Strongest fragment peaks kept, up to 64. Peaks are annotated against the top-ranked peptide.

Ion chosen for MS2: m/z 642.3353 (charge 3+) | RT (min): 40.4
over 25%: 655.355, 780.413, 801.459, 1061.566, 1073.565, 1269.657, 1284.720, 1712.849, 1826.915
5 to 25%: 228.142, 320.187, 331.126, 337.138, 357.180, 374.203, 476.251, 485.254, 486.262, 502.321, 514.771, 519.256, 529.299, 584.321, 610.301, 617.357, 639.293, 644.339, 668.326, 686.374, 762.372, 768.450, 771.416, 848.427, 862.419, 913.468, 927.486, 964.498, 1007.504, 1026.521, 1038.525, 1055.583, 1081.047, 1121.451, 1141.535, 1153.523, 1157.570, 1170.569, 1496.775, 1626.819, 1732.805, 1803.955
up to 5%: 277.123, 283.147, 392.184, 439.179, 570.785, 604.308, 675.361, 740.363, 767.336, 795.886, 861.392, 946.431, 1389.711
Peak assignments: 485.254 [y3 +FYR] | 584.321 [y4 +V] | 655.355 [y5 +A] | 768.450 [y6 +L] | 1026.521 [y8 +EE] | 1141.535 [y9 +D] | 1269.657 [y10 +K] | 1496.775 [y12 +NI] | 1712.849 [y14 +SE] | 913.468 [y15(2+) +L] | 514.771 [b9(2+)] | 1157.570 [b10 +E] | 740.363 [y12-17(2+)] | 848.427 [y14-17(2+)] | 570.785 [b10-17(2+)] | 331.126 [internal-SEN] | 357.180 [internal-ENI]
Leading candidate: VLSENIKDEELAVFYR
Conf.: confident
Mods: none; Chemical formula: C87H137N21O28; Precursor mass error: -5.3 ppm; Share of listed intensity explained: 38%; Bond coverage: 11 of 15; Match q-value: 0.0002; Protein's organism: Flavobacterium johnsoniae; Order taken from the database: S3-E4, N5-I6, F14-R16

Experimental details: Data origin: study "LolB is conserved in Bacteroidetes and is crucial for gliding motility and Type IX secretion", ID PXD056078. The sample is from Flavobacterium johnsoniae. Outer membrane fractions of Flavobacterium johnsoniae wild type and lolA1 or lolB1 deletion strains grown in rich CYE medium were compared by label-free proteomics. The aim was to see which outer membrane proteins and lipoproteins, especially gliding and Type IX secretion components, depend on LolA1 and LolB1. The digest was prepared with trypsin. The data come from timsTOF Pro.